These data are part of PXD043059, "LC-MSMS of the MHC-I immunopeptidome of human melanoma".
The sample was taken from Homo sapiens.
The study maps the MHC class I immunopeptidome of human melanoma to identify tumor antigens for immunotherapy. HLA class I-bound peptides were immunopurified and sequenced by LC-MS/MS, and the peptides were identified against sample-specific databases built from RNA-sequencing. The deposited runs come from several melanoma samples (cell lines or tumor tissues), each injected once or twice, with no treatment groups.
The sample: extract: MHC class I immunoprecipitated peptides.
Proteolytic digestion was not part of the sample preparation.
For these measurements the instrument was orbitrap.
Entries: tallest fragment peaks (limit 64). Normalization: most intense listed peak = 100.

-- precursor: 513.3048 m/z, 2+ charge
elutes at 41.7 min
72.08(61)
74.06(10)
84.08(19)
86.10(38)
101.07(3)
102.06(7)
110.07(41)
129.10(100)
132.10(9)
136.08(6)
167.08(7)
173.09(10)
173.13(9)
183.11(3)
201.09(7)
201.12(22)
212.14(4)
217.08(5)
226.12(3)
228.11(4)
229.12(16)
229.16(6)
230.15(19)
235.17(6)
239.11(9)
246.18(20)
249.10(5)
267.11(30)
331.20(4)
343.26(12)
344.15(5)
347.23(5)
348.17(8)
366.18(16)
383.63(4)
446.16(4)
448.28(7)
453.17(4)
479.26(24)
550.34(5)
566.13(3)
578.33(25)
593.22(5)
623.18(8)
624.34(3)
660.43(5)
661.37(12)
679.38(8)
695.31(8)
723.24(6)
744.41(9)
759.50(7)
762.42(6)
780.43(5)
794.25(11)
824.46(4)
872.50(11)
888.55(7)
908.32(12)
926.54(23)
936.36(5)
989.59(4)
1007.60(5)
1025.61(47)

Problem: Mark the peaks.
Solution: 246.18: y2, 347.23: y3, 448.28: y4, 660.43: y6, 759.50: y7, 888.55: y8, 267.11: b2, 366.18: b3, 479.26: b4, 578.33: b5, 679.38: b6, 780.43: b7, 229.16: y2-NH3, 249.10: b2-H2O, 348.17: b3-H2O, 661.37: b6-H2O, 762.42: b7-H2O, 239.11: a2, 550.34: a5, 173.13: internal VT-CO, 183.11: internal VT-H2O, 201.12: internal VT, 212.14: internal TK-H2O, 229.12: internal EV, 230.15: internal TK, 72.08: Imm-V, 74.06: Imm-T, 84.08: Imm-K-NH3, 86.10: Imm-L/I, 102.06: Imm-E, 110.07: Imm-H

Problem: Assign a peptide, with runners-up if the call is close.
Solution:
- HEVLVTTKV | firm, 99%